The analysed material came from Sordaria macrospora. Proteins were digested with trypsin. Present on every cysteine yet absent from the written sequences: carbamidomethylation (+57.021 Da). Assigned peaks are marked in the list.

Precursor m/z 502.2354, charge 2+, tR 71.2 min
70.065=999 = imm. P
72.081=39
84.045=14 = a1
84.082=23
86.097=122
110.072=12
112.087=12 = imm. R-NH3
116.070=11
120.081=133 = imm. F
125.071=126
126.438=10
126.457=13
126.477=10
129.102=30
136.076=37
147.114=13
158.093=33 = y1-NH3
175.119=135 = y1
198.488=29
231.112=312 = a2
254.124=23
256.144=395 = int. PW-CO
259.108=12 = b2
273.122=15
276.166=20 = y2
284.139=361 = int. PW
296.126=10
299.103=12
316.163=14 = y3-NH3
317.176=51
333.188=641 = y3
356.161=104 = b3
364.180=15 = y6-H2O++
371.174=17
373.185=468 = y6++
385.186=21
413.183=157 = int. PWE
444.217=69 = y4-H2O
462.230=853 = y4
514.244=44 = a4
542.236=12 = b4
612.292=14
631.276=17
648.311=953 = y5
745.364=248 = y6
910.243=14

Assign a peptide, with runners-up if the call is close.
(-17.03)-QFPWEGTR (confidence 99%)

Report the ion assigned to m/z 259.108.
m/z 259.108, ion b2, the first 2 residues (QF), charge 1+.